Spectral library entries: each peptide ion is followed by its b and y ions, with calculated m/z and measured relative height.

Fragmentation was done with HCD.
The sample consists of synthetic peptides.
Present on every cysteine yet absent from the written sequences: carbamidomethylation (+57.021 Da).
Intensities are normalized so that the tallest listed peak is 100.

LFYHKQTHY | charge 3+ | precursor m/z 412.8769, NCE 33
```
	Masse 182.08, Int. 34 [y1]
	Masse 261.16, Int. 4 [b2]
	Masse 319.14, Int. 39 [y2]
	Masse 407.20, Int. 100 [y6++]
	Masse 420.19, Int. 20 [y3]
	Masse 488.74, Int. 31 [y7++]
	Masse 548.25, Int. 17 [y4]
	Masse 562.27, Int. 29 [y8++]
	Masse 676.34, Int. 55 [y5]
	Masse 813.40, Int. 29 [y6]
```

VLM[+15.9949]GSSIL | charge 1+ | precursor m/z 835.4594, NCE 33
```
	Masse 213.16, Int. 73 [b2]
	Masse 245.19, Int. 43 [y2]
	Masse 360.20, Int. 100 [b3]
	Masse 417.22, Int. 47 [b4]
	Masse 504.25, Int. 31 [b5]
	Masse 704.36, Int. 41 [b7]
```

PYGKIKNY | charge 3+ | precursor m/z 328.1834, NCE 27
```
	Masse 182.08, Int. 81 [y1]
	Masse 223.62, Int. 11 [b4++]
	Masse 261.12, Int. 43 [b2]
	Masse 269.16, Int. 4 [y4++]
	Masse 280.17, Int. 5 [b5++]
	Masse 296.12, Int. 28 [y2]
	Masse 318.14, Int. 33 [b3]
	Masse 333.20, Int. 10 [y5++]
	Masse 344.21, Int. 28 [b6++]
	Masse 361.71, Int. 58 [y6++]
	Masse 401.23, Int. 31 [b7++]
	Masse 424.22, Int. 75 [y3]
	Masse 443.25, Int. 100 [y7++]
	Masse 446.24, Int. 24 [b4]
	Masse 537.30, Int. 33 [y4]
	Masse 665.40, Int. 11 [y5]
	Masse 722.42, Int. 72 [y6]
```

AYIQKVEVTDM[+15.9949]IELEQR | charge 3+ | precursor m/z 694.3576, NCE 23
```
	Masse 175.12, Int. 11 [y1]
	Masse 235.11, Int. 32 [b2]
	Masse 303.18, Int. 16 [y2]
	Masse 348.19, Int. 12 [b3]
	Masse 394.22, Int. 9 [y6++]
	Masse 432.22, Int. 28 [y3]
	Masse 466.27, Int. 4 [b8++]
	Masse 467.74, Int. 17 [y7++]
	Masse 476.25, Int. 6 [b4]
	Masse 525.25, Int. 11 [y8++]
	Masse 545.30, Int. 45 [y4]
	Masse 574.30, Int. 23 [b10++]
	Masse 575.77, Int. 22 [y9++]
	Masse 625.31, Int. 4 [y10++]
	Masse 647.82, Int. 60 [b11++]
	Masse 674.35, Int. 100 [y5]
	Masse 703.41, Int. 10 [b6]
	Masse 704.36, Int. 16 [b12++]
	Masse 768.88, Int. 21 [b13++]
	Masse 787.43, Int. 42 [y6]
	Masse 803.41, Int. 16 [y13++]
	Masse 825.43, Int. 3 [b14++]
	Masse 832.46, Int. 20 [b7]
	Masse 867.44, Int. 35 [y14++]
	Masse 923.98, Int. 54 [y15++]
	Masse 931.52, Int. 23 [b8]
	Masse 934.47, Int. 12 [y7]
	Masse 1032.57, Int. 10 [b9]
	Masse 1049.49, Int. 11 [y8]
	Masse 1147.60, Int. 10 [b10]
	Masse 1150.54, Int. 4 [y9]
	Masse 1294.63, Int. 15 [b11]
```

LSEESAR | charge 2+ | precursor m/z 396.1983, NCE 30
```
	Masse 175.12, Int. 16 [y1]
	Masse 201.12, Int. 12 [b2]
	Masse 246.16, Int. 4 [y2]
	Masse 333.19, Int. 20 [y3]
	Masse 339.66, Int. 1 [y6++]
	Masse 462.23, Int. 29 [y4]
	Masse 591.27, Int. 54 [y5]
	Masse 678.31, Int. 100 [y6]
```

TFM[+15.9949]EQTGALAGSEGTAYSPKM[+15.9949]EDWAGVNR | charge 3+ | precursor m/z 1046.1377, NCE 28
```
	Masse 175.12, Int. 71 [y1]
	Masse 249.12, Int. 22 [b2]
	Masse 396.16, Int. 37 [b3]
	Masse 445.25, Int. 34 [y4]
	Masse 516.29, Int. 29 [y5]
	Masse 525.20, Int. 36 [b4]
	Masse 659.81, Int. 33 [y11++]
	Masse 702.37, Int. 100 [y6]
	Masse 817.40, Int. 34 [y7]
	Masse 899.41, Int. 38 [y16++]
	Masse 946.44, Int. 27 [y8]
	Masse 995.45, Int. 34 [b9]
	Masse 1007.45, Int. 18 [y18++]
	Masse 1035.96, Int. 73 [y19++]
	Masse 1071.48, Int. 97 [y20++]
	Masse 1093.47, Int. 21 [y9]
	Masse 1128.02, Int. 54 [y21++]
	Masse 1163.54, Int. 47 [y22++]
	Masse 1192.05, Int. 84 [y23++]
	Masse 1242.58, Int. 83 [y24++]
	Masse 1306.61, Int. 24 [y25++]
	Masse 1318.62, Int. 78 [y11]
	Masse 1339.58, Int. 19 [b13]
	Masse 1405.65, Int. 38 [y12]
	Masse 1568.72, Int. 42 [y13]
```

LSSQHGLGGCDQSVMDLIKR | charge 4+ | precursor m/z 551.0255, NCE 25
```
	Masse 175.12, Int. 3 [y1]
	Masse 201.12, Int. 17 [b2]
	Masse 265.19, Int. 1 [y4++]
	Masse 277.14, Int. 1 [b5++]
	Masse 303.21, Int. 2 [y2]
	Masse 305.65, Int. 1 [b6++]
	Masse 322.71, Int. 1 [y5++]
	Masse 362.19, Int. 2 [b7++]
	Masse 388.23, Int. 5 [y6++]
	Masse 402.22, Int. 1 [y10+++]
	Masse 416.30, Int. 2 [y3]
	Masse 437.76, Int. 3 [y7++]
	Masse 455.56, Int. 1 [y11+++]
	Masse 474.57, Int. 1 [y12+++]
	Masse 481.28, Int. 6 [y8++]
	Masse 493.57, Int. 2 [y13+++]
	Masse 529.38, Int. 2 [y4]
	Masse 545.31, Int. 11 [y9++]
	Masse 556.74, Int. 4 [b11++]
	Masse 595.96, Int. 7 [y16+++]
	Masse 602.82, Int. 9 [y10++]
	Masse 610.29, Int. 3 [b6]
	Masse 638.65, Int. 2 [y17+++]
	Masse 644.41, Int. 4 [y5]
	Masse 664.29, Int. 2 [b13++]
	Masse 667.66, Int. 61 [y18+++]
	Masse 682.84, Int. 2 [y11++]
	Masse 696.67, Int. 100 [y19+++]
	Masse 711.35, Int. 5 [y12++]
	Masse 723.38, Int. 2 [b7]
	Masse 739.86, Int. 12 [y13++]
	Masse 775.45, Int. 8 [y6]
	Masse 796.40, Int. 2 [y14++]
	Masse 824.91, Int. 5 [y15++]
	Masse 874.52, Int. 2 [y7]
	Masse 893.44, Int. 3 [y16++]
	Masse 961.55, Int. 2 [y8]
```

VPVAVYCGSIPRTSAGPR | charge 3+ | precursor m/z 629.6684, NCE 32
```
	Masse 175.12, Int. 2 [y1]
	Masse 197.13, Int. 40 [b2]
	Masse 244.13, Int. 1 [y5++]
	Masse 272.17, Int. 1 [y2]
	Masse 296.20, Int. 6 [b3]
	Masse 367.23, Int. 17 [b4]
	Masse 400.23, Int. 1 [y4]
	Masse 421.24, Int. 3 [y8++]
	Masse 466.30, Int. 3 [b5]
	Masse 477.78, Int. 1 [y9++]
	Masse 521.29, Int. 1 [y10++]
	Masse 549.80, Int. 7 [y11++]
	Masse 588.31, Int. 1 [y6]
	Masse 629.82, Int. 23 [y12++]
	Masse 711.35, Int. 55 [y13++]
	Masse 744.39, Int. 1 [b14++]
	Masse 744.41, Int. 1 [y7]
	Masse 760.89, Int. 38 [y14++]
	Masse 789.40, Int. 1 [b7]
	Masse 796.40, Int. 100 [y15++]
	Masse 845.94, Int. 49 [y16++]
	Masse 894.46, Int. 16 [y17++]
```

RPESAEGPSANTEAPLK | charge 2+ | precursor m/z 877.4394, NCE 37
```
	Masse 147.11, Int. 45 [y1]
	Masse 254.16, Int. 13 [b2]
	Masse 260.20, Int. 28 [y2]
	Masse 357.25, Int. 100 [y3]
	Masse 383.20, Int. 9 [b3]
	Masse 412.70, Int. 7 [b8++]
	Masse 428.29, Int. 39 [y4]
	Masse 456.21, Int. 9 [b9++]
	Masse 541.27, Int. 13 [b5]
	Masse 548.75, Int. 9 [b11++]
	Masse 599.28, Int. 26 [b12++]
	Masse 670.32, Int. 44 [b6]
	Masse 727.34, Int. 28 [b7]
	Masse 911.42, Int. 23 [b9]
	Masse 982.46, Int. 34 [b10]
	Masse 1096.50, Int. 27 [b11]
	Masse 1326.59, Int. 88 [b13]
	Masse 1397.63, Int. 49 [b14]
```

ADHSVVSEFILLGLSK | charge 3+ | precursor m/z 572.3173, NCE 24
```
	Masse 147.11, Int. 3 [y1]
	Masse 234.14, Int. 10 [y2]
	Masse 305.15, Int. 1 [b6++]
	Masse 315.71, Int. 6 [y6++]
	Masse 324.13, Int. 1 [b3]
	Masse 347.23, Int. 5 [y3]
	Masse 348.67, Int. 1 [b7++]
	Masse 372.25, Int. 11 [y7++]
	Masse 404.25, Int. 52 [y4]
	Masse 411.16, Int. 1 [b4]
	Masse 413.19, Int. 9 [b8++]
	Masse 445.79, Int. 10 [y8++]
	Masse 486.72, Int. 27 [b9++]
	Masse 510.23, Int. 8 [b5]
	Masse 510.31, Int. 1 [y9++]
	Masse 517.33, Int. 64 [y5]
	Masse 543.27, Int. 26 [b10++]
	Masse 553.83, Int. 1 [y10++]
	Masse 599.81, Int. 16 [b11++]
	Masse 609.30, Int. 17 [b6]
	Masse 630.42, Int. 100 [y6]
	Masse 656.35, Int. 3 [b12++]
	Masse 684.86, Int. 3 [b13++]
	Masse 696.33, Int. 6 [b7]
	Masse 743.50, Int. 43 [y7]
	Masse 784.92, Int. 1 [b15++]
	Masse 825.37, Int. 40 [b8]
	Masse 890.57, Int. 21 [y8]
	Masse 972.44, Int. 60 [b9]
	Masse 1019.61, Int. 4 [y9]
	Masse 1085.53, Int. 23 [b10]
	Masse 1106.65, Int. 3 [y10]
	Masse 1198.61, Int. 7 [b11]
	Masse 1368.72, Int. 1 [b13]
```